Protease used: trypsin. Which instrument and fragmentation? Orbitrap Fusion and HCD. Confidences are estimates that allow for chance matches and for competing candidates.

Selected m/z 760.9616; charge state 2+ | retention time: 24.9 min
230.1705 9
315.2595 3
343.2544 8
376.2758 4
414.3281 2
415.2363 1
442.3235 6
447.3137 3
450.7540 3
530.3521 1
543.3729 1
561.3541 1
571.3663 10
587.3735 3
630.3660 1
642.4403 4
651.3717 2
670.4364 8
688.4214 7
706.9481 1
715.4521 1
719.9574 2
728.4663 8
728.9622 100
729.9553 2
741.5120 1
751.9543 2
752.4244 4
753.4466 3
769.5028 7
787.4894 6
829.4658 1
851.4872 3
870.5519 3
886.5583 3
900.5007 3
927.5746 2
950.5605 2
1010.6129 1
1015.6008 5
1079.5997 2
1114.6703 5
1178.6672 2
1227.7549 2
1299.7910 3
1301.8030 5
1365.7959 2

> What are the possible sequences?
#1 (tmt)-LVEVVTGM(ox)AK(tmt) (confident)

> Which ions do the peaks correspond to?
y1 (376.28); y2 (447.31); y4 (651.37); y5 (752.42); y6 (851.49); y7 (950.56); y8 (1079.60); y9 (1178.67); b1 (343.25); b2 (442.32); b3 (571.37); b4 (670.44); b5 (769.50); b6 (870.55); b7 (927.57); y3-CH4SO (530.35); y4-CH4SO (587.37); y5-CH4SO (688.42); y6-CH4SO (787.49); y7-CH4SO (886.56); y8-CH4SO (1015.60); y9-CH4SO (1114.67); b8-CH4SO (1010.61); a1 (315.26); a2 (414.33); a3 (543.37); a4 (642.44); a5 (741.51); parent-CH4SO²⁺ (728.96); parent-H2O²⁺ (751.95); intact tag (230.17)

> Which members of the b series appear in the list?
b1, b2, b3, b4, b5, b6 and b7.